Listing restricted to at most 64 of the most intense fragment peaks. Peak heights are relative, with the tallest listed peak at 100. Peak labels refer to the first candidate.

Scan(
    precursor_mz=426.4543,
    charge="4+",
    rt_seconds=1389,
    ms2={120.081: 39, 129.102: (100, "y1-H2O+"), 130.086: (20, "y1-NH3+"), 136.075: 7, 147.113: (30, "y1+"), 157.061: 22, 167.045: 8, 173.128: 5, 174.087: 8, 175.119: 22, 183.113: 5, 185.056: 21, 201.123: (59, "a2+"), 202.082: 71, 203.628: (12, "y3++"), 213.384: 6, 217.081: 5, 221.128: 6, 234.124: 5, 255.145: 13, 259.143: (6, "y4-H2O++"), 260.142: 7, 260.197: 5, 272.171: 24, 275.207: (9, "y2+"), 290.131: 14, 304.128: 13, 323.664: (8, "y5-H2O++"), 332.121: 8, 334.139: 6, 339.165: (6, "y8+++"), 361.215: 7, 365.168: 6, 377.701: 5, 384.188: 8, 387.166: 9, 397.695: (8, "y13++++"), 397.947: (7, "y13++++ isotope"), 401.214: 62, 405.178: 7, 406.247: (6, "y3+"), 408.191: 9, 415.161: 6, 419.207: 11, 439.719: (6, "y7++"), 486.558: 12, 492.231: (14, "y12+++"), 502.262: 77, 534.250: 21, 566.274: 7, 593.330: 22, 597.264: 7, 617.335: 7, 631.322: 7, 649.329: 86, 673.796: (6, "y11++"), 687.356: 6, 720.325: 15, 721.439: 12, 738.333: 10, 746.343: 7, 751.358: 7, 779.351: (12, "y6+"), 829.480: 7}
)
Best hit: DIKDESHVDEEMKK (prob. 0.99)
Modifications: none; Precursor error: +0.1 ppm; Cleavages seen: 9 of 13; Precursor neutral mass: 1701.788 Da; Residues whose order the peaks leave open: D4-S6, D9-E11

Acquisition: Origin (species): Maribacter sp. MAR_2009_72. The sample: strain: MAR_2009_72 (DSM 29384); material: cells; medium: HaHa_100V with 0.3 g/L casamino acids; treatment: galactose; dose: 2 g/L; time: harvest at OD600 0.25. Enzymatic digestion was performed using trypsin. The spectra come from Q Exactive HF, and fragmentation was by HCD.